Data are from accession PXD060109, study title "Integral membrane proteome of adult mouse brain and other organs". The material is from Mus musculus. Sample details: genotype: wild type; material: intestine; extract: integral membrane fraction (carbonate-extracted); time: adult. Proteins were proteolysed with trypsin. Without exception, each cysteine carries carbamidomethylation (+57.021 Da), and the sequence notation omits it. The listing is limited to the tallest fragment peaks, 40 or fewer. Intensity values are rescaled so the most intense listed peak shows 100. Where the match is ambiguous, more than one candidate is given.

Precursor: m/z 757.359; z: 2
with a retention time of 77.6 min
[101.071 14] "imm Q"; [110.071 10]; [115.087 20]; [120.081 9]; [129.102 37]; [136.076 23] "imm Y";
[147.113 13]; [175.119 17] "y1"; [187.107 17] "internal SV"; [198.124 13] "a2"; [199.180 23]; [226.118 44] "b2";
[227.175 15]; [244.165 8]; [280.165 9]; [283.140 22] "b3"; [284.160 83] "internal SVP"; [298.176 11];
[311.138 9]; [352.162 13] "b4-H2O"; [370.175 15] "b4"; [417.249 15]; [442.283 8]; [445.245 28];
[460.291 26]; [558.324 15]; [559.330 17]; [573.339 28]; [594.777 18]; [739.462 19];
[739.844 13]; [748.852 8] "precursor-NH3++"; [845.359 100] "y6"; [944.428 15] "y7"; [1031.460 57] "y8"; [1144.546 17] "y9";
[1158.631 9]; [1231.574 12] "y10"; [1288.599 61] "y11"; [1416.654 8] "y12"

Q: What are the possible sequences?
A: PQGSISVPCYYSR [99%]

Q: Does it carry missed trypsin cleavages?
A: None were missed.